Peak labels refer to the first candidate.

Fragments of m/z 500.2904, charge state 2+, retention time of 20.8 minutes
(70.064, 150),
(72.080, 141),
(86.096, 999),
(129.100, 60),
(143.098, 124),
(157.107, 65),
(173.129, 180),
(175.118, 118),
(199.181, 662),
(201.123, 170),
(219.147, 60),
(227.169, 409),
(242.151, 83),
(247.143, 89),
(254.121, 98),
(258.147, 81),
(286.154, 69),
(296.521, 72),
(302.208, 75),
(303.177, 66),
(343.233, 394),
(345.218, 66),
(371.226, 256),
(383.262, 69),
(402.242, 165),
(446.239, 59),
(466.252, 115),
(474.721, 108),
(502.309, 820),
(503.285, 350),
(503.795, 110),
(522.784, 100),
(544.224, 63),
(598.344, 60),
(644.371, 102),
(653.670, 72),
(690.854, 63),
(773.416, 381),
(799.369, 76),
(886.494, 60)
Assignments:
y_1+ 175.12
y_2+ 303.18
y_3+ 402.24
y_5+ 644.37
y_6+ 773.42
y_7+ 886.49
b_5+ 598.34
y_1-H2O+ 157.11
y_2-NH3+ 286.15
a_2+ 199.18
imm V 72.08
imm L/I 86.10
ID: LIEELVQR (prob. 0.99)
Molecular formula: C44H78N12O14
Error: -9.8 ppm
Bond coverage: 6 of 7
Source protein: peptidylprolyl isomerase (MEALZ_1838, G4T1U2)
Neutral mass: 998.566 Da
Stretches of unproven order: E4-L5

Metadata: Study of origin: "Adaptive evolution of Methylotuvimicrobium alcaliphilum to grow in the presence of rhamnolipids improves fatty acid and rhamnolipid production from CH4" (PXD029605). Taxon: Methylotuvimicrobium alcaliphilum 20Z. Experimental condition: material: cells; medium: Pi medium with methane. Protease used: trypsin. The peptides were measured on 6550 iFunnel Q-TOF LC/MS.